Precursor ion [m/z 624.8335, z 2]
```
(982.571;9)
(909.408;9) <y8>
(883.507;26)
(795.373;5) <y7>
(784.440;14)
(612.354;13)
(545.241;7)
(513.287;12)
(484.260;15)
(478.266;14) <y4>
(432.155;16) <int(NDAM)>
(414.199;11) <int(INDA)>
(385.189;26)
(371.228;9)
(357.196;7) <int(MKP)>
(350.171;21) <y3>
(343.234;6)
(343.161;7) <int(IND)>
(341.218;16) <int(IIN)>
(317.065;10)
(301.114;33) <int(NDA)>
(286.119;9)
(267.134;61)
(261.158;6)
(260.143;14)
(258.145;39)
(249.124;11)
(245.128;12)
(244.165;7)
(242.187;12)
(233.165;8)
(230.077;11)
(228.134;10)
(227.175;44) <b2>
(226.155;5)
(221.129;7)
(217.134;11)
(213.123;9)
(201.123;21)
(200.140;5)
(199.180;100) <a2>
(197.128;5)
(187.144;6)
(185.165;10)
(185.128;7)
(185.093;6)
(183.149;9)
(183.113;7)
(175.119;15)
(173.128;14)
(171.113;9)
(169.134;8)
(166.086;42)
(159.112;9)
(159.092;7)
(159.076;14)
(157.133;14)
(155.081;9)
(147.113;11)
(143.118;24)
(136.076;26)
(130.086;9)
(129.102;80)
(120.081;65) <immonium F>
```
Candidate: LIINDAMKPFS - 0.65
Observed mass: 1247.652 Da

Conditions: Sample from Mus musculus. Conditions of this sample: material: kidney mitochondrial membranes; genotype: wild type; health: healthy; time: age 4-5 weeks. Digest: trypsin. The peptide ions were fragmented by HCD; the mass spectrometer was Q Exactive HF.